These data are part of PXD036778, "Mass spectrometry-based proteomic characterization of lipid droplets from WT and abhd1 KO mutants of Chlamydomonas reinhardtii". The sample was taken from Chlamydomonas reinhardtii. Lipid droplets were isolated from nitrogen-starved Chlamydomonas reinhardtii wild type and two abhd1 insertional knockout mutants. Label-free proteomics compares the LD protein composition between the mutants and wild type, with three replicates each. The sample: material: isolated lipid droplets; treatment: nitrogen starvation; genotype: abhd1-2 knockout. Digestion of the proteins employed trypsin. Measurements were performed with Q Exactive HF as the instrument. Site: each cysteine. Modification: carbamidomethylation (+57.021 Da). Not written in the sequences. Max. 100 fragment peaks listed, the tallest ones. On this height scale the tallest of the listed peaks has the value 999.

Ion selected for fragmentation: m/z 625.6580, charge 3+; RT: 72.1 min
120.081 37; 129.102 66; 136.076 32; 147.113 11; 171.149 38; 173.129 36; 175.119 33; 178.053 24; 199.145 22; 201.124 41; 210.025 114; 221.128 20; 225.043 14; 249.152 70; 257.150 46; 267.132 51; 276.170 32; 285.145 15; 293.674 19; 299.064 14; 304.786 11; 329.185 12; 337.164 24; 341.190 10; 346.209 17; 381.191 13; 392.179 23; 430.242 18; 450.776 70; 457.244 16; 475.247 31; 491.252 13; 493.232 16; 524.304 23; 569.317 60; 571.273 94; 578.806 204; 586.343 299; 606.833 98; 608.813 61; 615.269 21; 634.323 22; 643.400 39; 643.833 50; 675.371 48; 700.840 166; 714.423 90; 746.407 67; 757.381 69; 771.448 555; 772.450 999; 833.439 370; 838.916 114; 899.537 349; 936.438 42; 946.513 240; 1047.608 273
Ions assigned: 175.119 is y1 +R, 586.343 is y5, 293.674 is y5++, 578.806 is y11++, 700.840 is y13++ +DE, 757.381 is y14++ +L, 838.916 is y15++ +Y, 199.145 is b2 +VV, 569.317 is y5-NH3, 634.323 is y12-H2O++, 171.149 is a2, 392.179 is int(YLD), 491.252 is int(VYLD), 571.273 is int(PSTGLD), 136.076 is immonium Y
Call: VVYLDEPSTGLDPASRR [90%]
Modified residues: none | Theoretical neutral mass: 1873.9534 Da | Precursor error: -0.7 ppm | Share of listed intensity explained: 23% | Bond coverage: 6 of 16 | Neutral mass: 1873.952 Da | Residues the ladder does not order: D5-E6, P7-D12, P13-R16